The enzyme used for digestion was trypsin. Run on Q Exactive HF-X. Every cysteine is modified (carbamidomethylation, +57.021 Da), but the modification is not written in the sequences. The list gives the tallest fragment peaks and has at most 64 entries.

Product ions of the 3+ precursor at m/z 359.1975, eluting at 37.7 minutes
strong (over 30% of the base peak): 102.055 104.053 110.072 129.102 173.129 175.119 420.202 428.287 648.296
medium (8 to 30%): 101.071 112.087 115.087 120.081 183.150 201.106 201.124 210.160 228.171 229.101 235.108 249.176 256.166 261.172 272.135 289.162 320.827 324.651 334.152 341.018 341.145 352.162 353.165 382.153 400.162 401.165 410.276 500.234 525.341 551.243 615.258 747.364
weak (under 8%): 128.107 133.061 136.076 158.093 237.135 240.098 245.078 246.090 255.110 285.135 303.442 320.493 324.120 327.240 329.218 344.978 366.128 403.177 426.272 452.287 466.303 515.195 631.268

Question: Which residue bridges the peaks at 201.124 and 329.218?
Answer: Measured gap 128.094 versus residue mass 128.095: a match to lysine (K).

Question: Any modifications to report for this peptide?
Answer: No, none.

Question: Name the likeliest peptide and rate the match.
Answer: TVKVPMMNR - confident, 99%

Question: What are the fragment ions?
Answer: 104.053 [imm(M)] | 112.087 [imm(R-NH3)] | 158.093 [y1-NH3] | 173.129 [a2] | 175.119 [y1] | 201.106 [int PM-CO] | 201.124 [b2] | 228.171 [int VK] | 229.101 [int PM] | 246.090 [int MN] | 272.135 [y2-NH3] | 289.162 [y2] | 324.651 [y5²⁺] | 327.240 [int VKV] | 329.218 [b3] | 403.177 [y3-NH3] | 410.276 [b4-H2O] | 420.202 [y3] | 428.287 [b4] | 525.341 [b5] | 551.243 [y4] | 631.268 [y5-NH3] | 648.296 [y5] | 747.364 [y6]

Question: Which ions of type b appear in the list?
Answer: b2, b3, b4 and b5.